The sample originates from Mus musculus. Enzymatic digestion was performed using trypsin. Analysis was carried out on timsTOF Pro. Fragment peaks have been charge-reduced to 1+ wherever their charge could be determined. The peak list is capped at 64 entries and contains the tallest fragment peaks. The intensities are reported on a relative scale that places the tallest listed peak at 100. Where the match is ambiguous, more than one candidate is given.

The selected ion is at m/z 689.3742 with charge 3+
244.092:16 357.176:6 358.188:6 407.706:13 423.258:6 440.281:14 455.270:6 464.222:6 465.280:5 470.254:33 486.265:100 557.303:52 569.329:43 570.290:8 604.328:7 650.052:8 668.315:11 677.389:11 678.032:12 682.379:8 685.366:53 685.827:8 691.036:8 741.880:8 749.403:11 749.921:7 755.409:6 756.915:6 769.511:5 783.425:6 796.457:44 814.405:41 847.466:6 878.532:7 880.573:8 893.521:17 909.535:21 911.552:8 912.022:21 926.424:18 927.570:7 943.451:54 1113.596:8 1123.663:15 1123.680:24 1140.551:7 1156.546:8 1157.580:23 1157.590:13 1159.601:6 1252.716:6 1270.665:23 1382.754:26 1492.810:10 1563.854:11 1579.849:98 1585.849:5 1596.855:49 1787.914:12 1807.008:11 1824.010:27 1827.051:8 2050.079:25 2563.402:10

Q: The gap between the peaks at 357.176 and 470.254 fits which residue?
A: Gap of 113.078 observed, consistent with residue mass 113.084 for leucine or isoleucine (L/I).

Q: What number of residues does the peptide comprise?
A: Length: 17 residues.

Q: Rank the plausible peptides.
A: DQLIVNLLK[+86.0368]EEQAPQNK, high

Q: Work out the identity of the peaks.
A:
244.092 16 b2
357.176 6 b3
358.188 6 unassigned
407.706 13 y7²⁺
423.258 6 unassigned
440.281 14 unassigned
455.270 6 unassigned
464.222 6 unassigned
465.280 5 unassigned
470.254 33 b4
486.265 100 y4
557.303 52 y5
569.329 43 b5
570.290 8 y9-H2O²⁺
604.328 7 unassigned
650.052 8 unassigned
668.315 11 unassigned
677.389 11 unassigned
678.032 12 unassigned
682.379 8 b11-H2O²⁺
685.366 53 y6
685.827 8 unassigned
691.036 8 unassigned
741.880 8 unassigned
749.403 11 y12²⁺
749.921 7 unassigned
755.409 6 b12²⁺
756.915 6 unassigned
769.511 5 unassigned
783.425 6 unassigned
796.457 44 b7
814.405 41 y7
847.466 6 unassigned
878.532 7 unassigned
880.573 8 unassigned
893.521 17 unassigned
909.535 21 b8
911.552 8 unassigned
912.022 21 y15²⁺
926.424 18 y8-NH3
927.570 7 unassigned
943.451 54 y8
1113.596 8 unassigned
1123.663 15 unassigned
1123.680 24 b9
1140.551 7 y9-NH3
1156.546 8 unassigned
1157.580 23 y9
1157.590 13 unassigned
1159.601 6 unassigned
1252.716 6 b10
1270.665 23 y10
1382.754 26 unassigned
1492.810 10 b12-NH3
1563.854 11 b13-NH3
1579.849 98 y13-NH3
1585.849 5 unassigned
1596.855 49 y13
1787.914 12 unassigned
1807.008 11 unassigned
1824.010 27 unassigned
1827.051 8 unassigned
2050.079 25 unassigned
2563.402 10 unassigned

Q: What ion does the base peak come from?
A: The annotation at m/z 486.265 is y4, which stands for the last 4 residues (PQNK), charge 1+.

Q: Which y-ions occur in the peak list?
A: y4, y5, y6, y7, y8, y9, y10, y12, y13 and y15.

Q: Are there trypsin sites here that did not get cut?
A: None.

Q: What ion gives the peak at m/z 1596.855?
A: At m/z 1596.855: y13, corresponding to the last 13 residues (VNLLKEEQAPQNK), charge 1+.